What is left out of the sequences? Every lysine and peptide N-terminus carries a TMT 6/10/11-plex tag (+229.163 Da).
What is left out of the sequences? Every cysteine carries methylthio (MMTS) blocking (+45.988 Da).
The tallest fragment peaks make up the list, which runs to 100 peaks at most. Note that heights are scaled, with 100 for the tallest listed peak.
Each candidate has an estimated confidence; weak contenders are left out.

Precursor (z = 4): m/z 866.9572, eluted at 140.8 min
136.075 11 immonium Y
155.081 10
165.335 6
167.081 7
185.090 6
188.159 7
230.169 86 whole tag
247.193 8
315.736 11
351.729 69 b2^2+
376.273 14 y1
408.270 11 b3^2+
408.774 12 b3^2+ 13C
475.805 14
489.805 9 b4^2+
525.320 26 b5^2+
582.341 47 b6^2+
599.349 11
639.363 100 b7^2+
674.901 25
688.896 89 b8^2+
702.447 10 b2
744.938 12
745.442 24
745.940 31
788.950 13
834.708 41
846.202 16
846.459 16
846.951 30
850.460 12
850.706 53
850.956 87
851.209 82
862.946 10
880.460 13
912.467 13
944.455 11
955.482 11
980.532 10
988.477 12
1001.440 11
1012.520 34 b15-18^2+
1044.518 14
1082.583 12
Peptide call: KDLYANNVMSGGTTMYPGIADRM[+15.9949]QK (0.40) / KDLYANNVM[+15.9949]SGGTTMYPGIADRMQK (0.35) / KDLYANNVMSGGTTM[+15.9949]YPGIADRMQK (0.15)
Same sequence; the site is what is uncertain.
Neutral mass: 3463.800 Da

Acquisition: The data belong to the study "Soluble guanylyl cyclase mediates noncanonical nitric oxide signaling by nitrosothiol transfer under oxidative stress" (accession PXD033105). Organisms in this study: Mus musculus and Rattus norvegicus. Proteins were subjected to digestion with trypsin. Instrument used: Q Exactive HF.